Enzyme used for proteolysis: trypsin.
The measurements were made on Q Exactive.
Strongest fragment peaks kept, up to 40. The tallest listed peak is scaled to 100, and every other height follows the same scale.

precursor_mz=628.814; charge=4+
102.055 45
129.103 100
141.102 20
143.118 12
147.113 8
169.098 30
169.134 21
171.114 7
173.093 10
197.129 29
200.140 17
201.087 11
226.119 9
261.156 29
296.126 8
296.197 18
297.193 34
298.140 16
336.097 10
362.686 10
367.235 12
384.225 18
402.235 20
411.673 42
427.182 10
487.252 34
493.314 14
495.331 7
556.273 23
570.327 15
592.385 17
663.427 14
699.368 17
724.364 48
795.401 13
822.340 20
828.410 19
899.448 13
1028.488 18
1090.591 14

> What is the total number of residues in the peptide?
It contains 24 residues.

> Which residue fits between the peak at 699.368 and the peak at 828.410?
Difference 129.042, in line with glutamate (E) (residue mass 129.043).

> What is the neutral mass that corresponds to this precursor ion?
A neutral mass of 2511.227 Da follows from (m/z − 1.00728) × 4.

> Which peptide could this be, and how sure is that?
KTATPAEEAEPAKPVVAPAS(+79.97)PENK
ID confidence: 99%

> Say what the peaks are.
102.055 -> immonium E; 129.103 -> y1-H2O; 141.102 -> PA-CO internal; 143.118 -> VA-CO internal; 147.113 -> y1; 169.098 -> PA internal; 169.134 -> PV-CO internal; 171.114 -> VA internal; 173.093 -> TA internal; 197.129 -> PV internal; 200.140 -> AK internal; 201.087 -> AE internal; 261.156 -> y2; 296.197 -> PVV internal; 297.193 -> PAK internal; 298.140 -> PAE internal; 336.097 -> PAS(+79.97) internal; 362.686 -> y7-H3PO4^2; 367.235 -> PVVA internal; 384.225 -> b4-H2O; 402.235 -> b4; 411.673 -> y7^2; 427.182 -> PAEE internal; 487.252 -> y4; 493.314 -> PAKPV internal; 556.273 -> y5-H3PO4; 570.327 -> b6; 592.385 -> PAKPVV internal; 699.368 -> b7; 724.364 -> y7-H3PO4; 795.401 -> y8-H3PO4; 822.340 -> y7; 828.410 -> b8; 899.448 -> b9; 1028.488 -> b10; 1090.591 -> y11-H3PO4

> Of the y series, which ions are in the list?
y1, y2, y4 and y7.

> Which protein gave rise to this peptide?
HMG box domain-containing protein (NCU03126, Q7SFW9), residues 267 to 290.

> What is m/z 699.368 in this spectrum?
For m/z 699.368, the assignment is b7: the first 7 residues (KTATPAE), charge 1+.